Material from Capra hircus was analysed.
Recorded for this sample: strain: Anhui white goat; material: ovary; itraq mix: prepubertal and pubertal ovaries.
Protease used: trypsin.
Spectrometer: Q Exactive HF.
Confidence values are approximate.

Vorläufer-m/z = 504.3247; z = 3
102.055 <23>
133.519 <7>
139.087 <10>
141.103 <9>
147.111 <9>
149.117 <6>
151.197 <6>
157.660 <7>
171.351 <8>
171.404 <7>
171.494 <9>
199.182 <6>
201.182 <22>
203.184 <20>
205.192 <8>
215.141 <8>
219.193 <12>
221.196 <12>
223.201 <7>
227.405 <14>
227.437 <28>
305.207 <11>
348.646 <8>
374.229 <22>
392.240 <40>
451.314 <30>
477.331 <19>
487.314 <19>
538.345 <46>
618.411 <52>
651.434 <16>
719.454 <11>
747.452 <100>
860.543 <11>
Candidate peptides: {"[iTRAQ8plex]-SILEILSK[iTRAQ8plex]": "firm, 99%"}
Formula: C55[13C]14H123N15[15N]2O19
Monoisotopic mass: 1509.9592 Da
Bond coverage: 6 of 7
Protein's organism: Capra hircus
Residues the ladder does not order: none
Peak assignments:
451.314  y1 +K[iTRAQ8plex]
538.345  y2 +S
651.434  y3 +L
392.240  b1 +[iTRAQ8plex]-S
618.411  b3 +IL
747.452  b4 +E
860.543  b5 +I
487.314  b2-H2O
477.331  a2
719.454  a4
102.055  imm(E)